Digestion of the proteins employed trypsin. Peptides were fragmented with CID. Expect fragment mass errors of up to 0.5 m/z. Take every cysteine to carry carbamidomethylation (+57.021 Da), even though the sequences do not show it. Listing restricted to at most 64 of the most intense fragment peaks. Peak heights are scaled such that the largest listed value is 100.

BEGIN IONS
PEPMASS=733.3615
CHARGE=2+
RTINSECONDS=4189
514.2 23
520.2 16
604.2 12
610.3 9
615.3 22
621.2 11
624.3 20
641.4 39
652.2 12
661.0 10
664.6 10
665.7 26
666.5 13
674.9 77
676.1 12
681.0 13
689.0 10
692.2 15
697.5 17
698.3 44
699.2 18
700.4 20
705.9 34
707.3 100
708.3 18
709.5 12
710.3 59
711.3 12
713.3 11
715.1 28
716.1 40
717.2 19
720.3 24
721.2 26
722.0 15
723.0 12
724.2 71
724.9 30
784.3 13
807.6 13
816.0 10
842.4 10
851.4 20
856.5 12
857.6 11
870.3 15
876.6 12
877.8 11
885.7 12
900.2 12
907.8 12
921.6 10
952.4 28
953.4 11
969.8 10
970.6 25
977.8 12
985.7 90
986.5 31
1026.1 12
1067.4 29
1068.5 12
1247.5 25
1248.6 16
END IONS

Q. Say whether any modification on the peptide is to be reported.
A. No, none to report.

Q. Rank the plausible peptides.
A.
* GLDIDTINQNYTV	almost certain, 99%

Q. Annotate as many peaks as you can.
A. 514.2 -> b5; 615.3 -> b6; 624.3 -> y5; 710.3 -> b7-H2O; 711.3 -> b7-H2O iso1; 720.3 -> y6-H2O; 724.2 -> precursor-H2O²⁺; 842.4 -> b8; 851.4 -> y7; 952.4 -> y8; 1067.4 -> y9; 1068.5 -> y9 iso1; 1247.5 -> b11; 1248.6 -> b11 iso1

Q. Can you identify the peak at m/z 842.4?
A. m/z 842.4 is due to b8, that is, the first 8 residues (GLDIDTIN), charge 1+.

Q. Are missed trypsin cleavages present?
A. None.

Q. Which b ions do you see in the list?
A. b5, b6, b8 and b11.